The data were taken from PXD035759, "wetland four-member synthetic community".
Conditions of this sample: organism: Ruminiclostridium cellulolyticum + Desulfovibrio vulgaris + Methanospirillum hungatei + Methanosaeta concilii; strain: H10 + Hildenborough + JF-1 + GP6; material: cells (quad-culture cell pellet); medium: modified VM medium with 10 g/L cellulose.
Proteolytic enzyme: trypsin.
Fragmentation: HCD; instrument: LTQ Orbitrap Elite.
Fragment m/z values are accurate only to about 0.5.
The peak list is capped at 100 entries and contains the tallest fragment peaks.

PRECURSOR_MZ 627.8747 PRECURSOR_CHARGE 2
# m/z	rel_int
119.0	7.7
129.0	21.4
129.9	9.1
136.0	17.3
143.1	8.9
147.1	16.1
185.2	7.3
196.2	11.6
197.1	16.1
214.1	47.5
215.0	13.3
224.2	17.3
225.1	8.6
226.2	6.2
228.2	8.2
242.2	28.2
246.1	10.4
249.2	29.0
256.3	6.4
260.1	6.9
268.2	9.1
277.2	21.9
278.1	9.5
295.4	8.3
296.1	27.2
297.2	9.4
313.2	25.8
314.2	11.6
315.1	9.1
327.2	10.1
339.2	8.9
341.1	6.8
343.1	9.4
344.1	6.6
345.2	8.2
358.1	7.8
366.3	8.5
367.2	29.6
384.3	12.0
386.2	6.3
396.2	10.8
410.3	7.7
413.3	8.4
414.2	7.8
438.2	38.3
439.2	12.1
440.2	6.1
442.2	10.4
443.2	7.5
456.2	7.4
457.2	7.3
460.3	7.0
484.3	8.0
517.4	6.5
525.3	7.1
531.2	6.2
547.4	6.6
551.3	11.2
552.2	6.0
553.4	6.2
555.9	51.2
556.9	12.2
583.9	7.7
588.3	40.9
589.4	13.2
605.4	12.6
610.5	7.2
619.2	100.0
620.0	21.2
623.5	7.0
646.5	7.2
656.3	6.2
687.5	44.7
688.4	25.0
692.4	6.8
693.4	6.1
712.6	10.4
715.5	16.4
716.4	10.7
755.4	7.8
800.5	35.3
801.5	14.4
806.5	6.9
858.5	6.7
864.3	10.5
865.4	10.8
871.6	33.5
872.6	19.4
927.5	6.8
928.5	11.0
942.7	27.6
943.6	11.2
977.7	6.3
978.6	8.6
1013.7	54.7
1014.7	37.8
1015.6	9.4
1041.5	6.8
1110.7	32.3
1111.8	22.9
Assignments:
147.1  y1 +K
246.1  y2 +V
345.2  y3 +V
460.3  y4 +D
531.2  y5 +A
588.3  y6 +G
687.5  y7 +V
800.5  y8 +I
871.6  y9 +A
942.7  y10 +A
1013.7  y11 +A
242.2  b2 +QL
313.2  b3 +A
384.3  b4 +A
224.2  b2-H2O
296.1  b3-NH3
366.3  b4-H2O
367.2  b4-NH3
438.2  b5-NH3
551.3  b6-NH3
214.1  a2
619.2  p-H2O++
439.2  b5-NH3 13C
589.4  y6 13C
688.4  y7 13C
801.5  y8 13C
872.6  y9 13C
943.6  y10 13C
1014.7  y11 13C
Candidate: QLAAAIVGADVVK
Match probability: 99%
PTMs: none
Molecular formula: C56H99N15O17
Error: +0.4 ppm
Matched intensity: 50%
Cleavages seen: 11 of 12
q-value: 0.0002
Protein match: CoA-substrate-specific enzyme activase (Ccel_2218, B8I4Q6)
Position in protein: 72-84
Observed mass: 1253.735 Da
Order not fixed by the main ion series: Q1-L2